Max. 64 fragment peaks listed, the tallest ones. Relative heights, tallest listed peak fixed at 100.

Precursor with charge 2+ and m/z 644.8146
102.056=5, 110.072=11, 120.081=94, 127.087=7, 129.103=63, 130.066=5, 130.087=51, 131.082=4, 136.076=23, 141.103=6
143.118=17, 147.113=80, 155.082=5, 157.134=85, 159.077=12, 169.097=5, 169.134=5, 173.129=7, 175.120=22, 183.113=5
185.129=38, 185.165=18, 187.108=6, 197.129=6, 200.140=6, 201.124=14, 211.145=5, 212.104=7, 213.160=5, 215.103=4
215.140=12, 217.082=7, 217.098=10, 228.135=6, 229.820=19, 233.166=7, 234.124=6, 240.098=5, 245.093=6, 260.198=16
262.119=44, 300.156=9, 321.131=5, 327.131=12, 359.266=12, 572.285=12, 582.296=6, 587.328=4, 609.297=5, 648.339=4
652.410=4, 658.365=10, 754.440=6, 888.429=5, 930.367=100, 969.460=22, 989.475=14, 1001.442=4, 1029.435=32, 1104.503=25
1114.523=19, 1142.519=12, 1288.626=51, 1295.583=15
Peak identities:
  147.113 y1 +K
  260.198 y2 +I
  359.266 y3 +V
  888.429 y7
  989.475 y8 +T
  1104.503 y9 +D
  609.297 y10++ +L
  185.129 b2 +AL
  300.156 b3 +D
  930.367 b8
  1029.435 b9 +V
  1142.519 b10 +I
  129.103 y1-H2O
  130.087 y1-NH3
  157.134 a2
  1001.442 a9
  1114.523 a10
  1288.626 parent
  185.165 internal-VI-CO
  213.160 internal-VI
  217.082 internal-DT
  234.124 internal-NF-CO
  262.119 internal-NF
  120.081 imm F
Ranking:
  ALDTMNFDVIK, carrying a sodium ion in place of a proton (+21.982 Da) at an undetermined site, 0.90
Neutral mass: 1287.615 Da

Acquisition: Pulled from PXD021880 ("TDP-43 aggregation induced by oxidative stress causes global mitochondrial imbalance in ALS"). Organism of origin: Mus musculus. Cleaved with trypsin. The instrument in this experiment was Q Exactive HF. Fragments with a clear isotope pattern were recalculated as singly charged ions.